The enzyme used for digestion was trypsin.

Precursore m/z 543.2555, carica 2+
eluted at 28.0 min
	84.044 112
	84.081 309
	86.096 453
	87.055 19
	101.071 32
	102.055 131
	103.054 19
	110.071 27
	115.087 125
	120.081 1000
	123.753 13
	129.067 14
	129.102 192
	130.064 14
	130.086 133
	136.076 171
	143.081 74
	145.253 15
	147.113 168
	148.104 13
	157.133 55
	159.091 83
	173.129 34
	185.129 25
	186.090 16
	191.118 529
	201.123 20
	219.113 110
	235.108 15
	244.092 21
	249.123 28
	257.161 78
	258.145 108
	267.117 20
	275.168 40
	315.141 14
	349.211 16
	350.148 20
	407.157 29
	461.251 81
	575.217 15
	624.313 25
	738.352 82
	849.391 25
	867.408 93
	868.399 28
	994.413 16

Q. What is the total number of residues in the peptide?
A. It has 8 residues.

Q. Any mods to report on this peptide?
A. No, there is none to report.

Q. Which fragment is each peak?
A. {"y1 +K": 147.113, "y2 +Q": 275.168, "y3 +W": 461.251, "y4 +Y": 624.313, "y5 +N": 738.352, "y6 +E": 867.408, "b2 +AF": 219.113, "y1-18": 129.102, "y1-17": 130.086, "y2-18": 257.161, "y2-17": 258.145, "y6-18": 849.391, "a2": 191.118, "internal-EN": 244.092, "internal-YW": 350.148, "internal-ENY": 407.157, "imm(E-18)": 84.044, "imm(K-17)": 84.081, "imm(N)": 87.055, "imm(Q)": 101.071, "imm(E)": 102.055, "imm(F)": 120.081, "imm(Y)": 136.076, "imm(W)": 159.091}

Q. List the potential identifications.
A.
- AFENYWQK (very high)

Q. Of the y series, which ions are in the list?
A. y1, y2, y3, y4, y5 and y6.

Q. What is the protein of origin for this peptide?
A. Heat-inducible transcription repressor HrcA (hrcA, O24933, Helicobacter pylori), residues 78 to 85.

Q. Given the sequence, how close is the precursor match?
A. By calculation the m/z is 543.2562, which means an error of -1.2 ppm.

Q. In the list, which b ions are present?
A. b2.